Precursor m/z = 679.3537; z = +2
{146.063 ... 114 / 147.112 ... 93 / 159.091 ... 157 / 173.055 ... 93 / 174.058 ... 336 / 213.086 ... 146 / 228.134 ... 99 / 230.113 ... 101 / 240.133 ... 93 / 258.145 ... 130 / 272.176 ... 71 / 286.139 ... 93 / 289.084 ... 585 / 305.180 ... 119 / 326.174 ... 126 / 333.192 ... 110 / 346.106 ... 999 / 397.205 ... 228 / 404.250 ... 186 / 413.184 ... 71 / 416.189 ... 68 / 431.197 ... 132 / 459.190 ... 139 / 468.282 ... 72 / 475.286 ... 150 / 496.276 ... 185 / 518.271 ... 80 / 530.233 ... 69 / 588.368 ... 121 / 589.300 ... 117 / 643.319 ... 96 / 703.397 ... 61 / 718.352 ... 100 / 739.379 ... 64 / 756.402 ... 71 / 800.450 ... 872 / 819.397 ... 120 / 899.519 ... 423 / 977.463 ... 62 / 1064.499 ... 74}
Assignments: a1 146.06, y1 147.11, DG internal 173.06, b1 174.06, PD internal 213.09, AVG internal 228.13, VGT-H2O internal 240.13, VGT internal 258.15, DGI internal 286.14, b2 289.08, y3 305.18, b3 346.11, PDIA internal 397.21, y4 404.25, a4 431.20, b4 459.19, y5 475.29, PDIAV internal 496.28, y6 588.37, y7 703.40, y8 800.45, y9 899.52
Top hit: (ac)-MDGIVPDIAVGTK
Posterior probability: 0.99
Calculated mass: 1356.6959 Da | Precursor error: -2.2 ppm | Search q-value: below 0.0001 | Protein match: Polypyrimidine tract-binding protein 1 (PTBP1, P26599) | Protein positions: 1-13 | Stretches of unproven order: G11-T12

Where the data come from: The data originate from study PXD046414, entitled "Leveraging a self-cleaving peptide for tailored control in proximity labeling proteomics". Species: Homo sapiens. Sample details: material: cells; extract: streptavidin pull-down of biotinylated proteins. Digested with trypsin. Data were collected on Q Exactive HF. Fragment peaks have been charge-reduced to 1+ wherever their charge could be determined.